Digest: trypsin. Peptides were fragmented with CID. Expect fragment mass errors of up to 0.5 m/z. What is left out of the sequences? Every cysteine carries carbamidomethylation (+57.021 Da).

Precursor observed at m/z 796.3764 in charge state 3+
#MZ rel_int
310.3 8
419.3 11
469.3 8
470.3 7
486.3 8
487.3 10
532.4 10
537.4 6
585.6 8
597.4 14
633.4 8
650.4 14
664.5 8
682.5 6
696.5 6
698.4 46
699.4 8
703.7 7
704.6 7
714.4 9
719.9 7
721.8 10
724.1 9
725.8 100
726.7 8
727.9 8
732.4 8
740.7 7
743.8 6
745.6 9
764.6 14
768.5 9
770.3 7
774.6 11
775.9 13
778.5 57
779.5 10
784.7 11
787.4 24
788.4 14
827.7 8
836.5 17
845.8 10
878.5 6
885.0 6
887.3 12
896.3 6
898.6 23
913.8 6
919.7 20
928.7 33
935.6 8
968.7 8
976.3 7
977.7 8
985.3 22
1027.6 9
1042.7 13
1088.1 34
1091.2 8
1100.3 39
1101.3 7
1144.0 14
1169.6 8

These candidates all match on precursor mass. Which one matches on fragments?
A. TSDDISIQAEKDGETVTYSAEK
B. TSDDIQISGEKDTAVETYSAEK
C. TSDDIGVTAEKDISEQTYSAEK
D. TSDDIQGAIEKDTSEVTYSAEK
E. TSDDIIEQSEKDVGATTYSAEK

Which one? A, TSDDISIQAEKDGETVTYSAEK.

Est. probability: 0.99
Peak labels: y5+ (597.4), y6+ (698.4), y8+ (898.6), y9+ (1027.6), y12++ (664.5), y14++ (764.6), y16++ (885.0), y17++ (928.7), y18++ (985.3), y20++ (1100.3), y21++ (1144.0), b4+ (419.3), b5+ (532.4), b7+ (732.4), b14++ (745.6), b16++ (845.8), b17++ (896.3), b18++ (977.7), y17-H2O++ (919.7), y18-H2O++ (976.3), y20-H2O++ (1091.2), b7-H2O+ (714.4), b16-H2O++ (836.5), b18-H2O++ (968.7), y19++ or b10-H2O+ (1042.7), y6+ 13C (699.4)